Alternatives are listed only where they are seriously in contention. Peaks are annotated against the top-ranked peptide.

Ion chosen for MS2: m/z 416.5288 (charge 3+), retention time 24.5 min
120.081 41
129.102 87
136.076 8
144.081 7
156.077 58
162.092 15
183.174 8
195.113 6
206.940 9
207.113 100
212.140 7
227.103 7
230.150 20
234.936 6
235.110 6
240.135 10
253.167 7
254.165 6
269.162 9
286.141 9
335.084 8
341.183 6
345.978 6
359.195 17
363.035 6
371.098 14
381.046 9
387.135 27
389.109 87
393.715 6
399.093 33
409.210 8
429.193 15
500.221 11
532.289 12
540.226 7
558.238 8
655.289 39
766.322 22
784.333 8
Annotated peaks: 156.077 -> y1, 269.162 -> y2, 429.193 -> y3, 558.238 -> y4, 655.289 -> y5, 784.333 -> y6, 235.110 -> b2, 540.226 -> y4-18, 766.322 -> y6-18, 207.113 -> a2, 212.140 -> int TK-18, 227.103 -> int EP, 230.150 -> int TK, 341.183 -> int TKE-18, 359.195 -> int TKE, 387.135 -> int PEC[Carbamidomethyl], 500.221 -> int PEC[Carbamidomethyl]I, 120.081 -> imm. F
Proposed sequence: SFTKEPEC[Carbamidomethyl]IH
Estimated probability: 99%
Chemical formula: C54H82N14O18S | Monoisotopic mass: 1246.5652 Da | Precursor error: -0.5 ppm | Bonds covered: 7 of 9 | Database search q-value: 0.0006 | Protein match: Heat shock 70 kDa protein 12A (HSPA12A, O43301) | Protein's organism: Homo sapiens | Measured neutral mass: 1246.565 Da | Cleavage: one end was not made by the enzyme | Order taken from the database: S1-F2, T3-K4

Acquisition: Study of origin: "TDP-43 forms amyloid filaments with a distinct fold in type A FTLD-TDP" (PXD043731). Sample: Homo sapiens. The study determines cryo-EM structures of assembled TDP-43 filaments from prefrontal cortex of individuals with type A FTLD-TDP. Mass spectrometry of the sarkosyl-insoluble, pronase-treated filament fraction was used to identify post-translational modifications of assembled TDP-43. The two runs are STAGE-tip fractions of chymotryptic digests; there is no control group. The digestion used chymotrypsin. The peptide ions were fragmented by HCD; the mass spectrometer was Orbitrap Eclipse.